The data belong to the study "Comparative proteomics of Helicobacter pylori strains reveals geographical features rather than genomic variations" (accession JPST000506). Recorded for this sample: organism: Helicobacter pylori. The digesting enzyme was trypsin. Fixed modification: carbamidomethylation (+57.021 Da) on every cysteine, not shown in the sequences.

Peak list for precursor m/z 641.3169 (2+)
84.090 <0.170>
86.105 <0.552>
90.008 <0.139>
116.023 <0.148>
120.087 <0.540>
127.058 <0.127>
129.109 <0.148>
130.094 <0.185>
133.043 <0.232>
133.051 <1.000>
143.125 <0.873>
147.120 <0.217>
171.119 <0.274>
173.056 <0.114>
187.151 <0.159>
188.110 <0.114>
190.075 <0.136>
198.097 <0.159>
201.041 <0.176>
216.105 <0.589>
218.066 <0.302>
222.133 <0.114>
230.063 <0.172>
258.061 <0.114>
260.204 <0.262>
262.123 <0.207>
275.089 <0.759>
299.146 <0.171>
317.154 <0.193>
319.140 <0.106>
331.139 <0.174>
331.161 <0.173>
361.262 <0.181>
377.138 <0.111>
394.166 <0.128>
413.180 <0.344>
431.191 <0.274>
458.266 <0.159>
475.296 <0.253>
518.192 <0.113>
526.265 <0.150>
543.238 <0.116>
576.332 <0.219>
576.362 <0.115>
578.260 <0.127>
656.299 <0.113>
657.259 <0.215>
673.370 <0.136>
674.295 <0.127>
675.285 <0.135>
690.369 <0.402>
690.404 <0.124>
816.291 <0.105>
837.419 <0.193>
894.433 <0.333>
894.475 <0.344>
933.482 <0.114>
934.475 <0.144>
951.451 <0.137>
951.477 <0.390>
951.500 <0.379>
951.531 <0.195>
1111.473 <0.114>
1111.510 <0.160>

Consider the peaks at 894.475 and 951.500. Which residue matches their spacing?
Delta = 57.025; match: glycine (G) (residue mass 57.021).

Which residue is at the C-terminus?
Lysine, written K.

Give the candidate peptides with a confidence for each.
GLCGGFNTNTIK 99%

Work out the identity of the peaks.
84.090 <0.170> unknown
86.105 <0.552> unknown
90.008 <0.139> unknown
116.023 <0.148> unknown
120.087 <0.540> unknown
127.058 <0.127> unknown
129.109 <0.148> unknown
130.094 <0.185> unknown
133.043 <0.232> immonium C(cam)
133.051 <1.000> unknown
143.125 <0.873> unknown
147.120 <0.217> unknown
171.119 <0.274> unknown
173.056 <0.114> unknown
187.151 <0.159> unknown
188.110 <0.114> unknown
190.075 <0.136> unknown
198.097 <0.159> unknown
201.041 <0.176> unknown
216.105 <0.589> unknown
218.066 <0.302> unknown
222.133 <0.114> unknown
230.063 <0.172> unknown
258.061 <0.114> unknown
260.204 <0.262> unknown
262.123 <0.207> unknown
275.089 <0.759> unknown
299.146 <0.171> unknown
317.154 <0.193> unknown
319.140 <0.106> unknown
331.139 <0.174> b3
331.161 <0.173> unknown
361.262 <0.181> unknown
377.138 <0.111> unknown
394.166 <0.128> unknown
413.180 <0.344> unknown
431.191 <0.274> unknown
458.266 <0.159> y4-17
475.296 <0.253> y4
518.192 <0.113> unknown
526.265 <0.150> unknown
543.238 <0.116> unknown
576.332 <0.219> y5
576.362 <0.115> unknown
578.260 <0.127> unknown
656.299 <0.113> unknown
657.259 <0.215> unknown
673.370 <0.136> unknown
674.295 <0.127> unknown
675.285 <0.135> unknown
690.369 <0.402> y6
690.404 <0.124> unknown
816.291 <0.105> unknown
837.419 <0.193> unknown
894.433 <0.333> unknown
894.475 <0.344> y8
933.482 <0.114> y9-18
934.475 <0.144> y9-17
951.451 <0.137> unknown
951.477 <0.390> unknown
951.500 <0.379> y9
951.531 <0.195> unknown
1111.473 <0.114> unknown
1111.510 <0.160> y10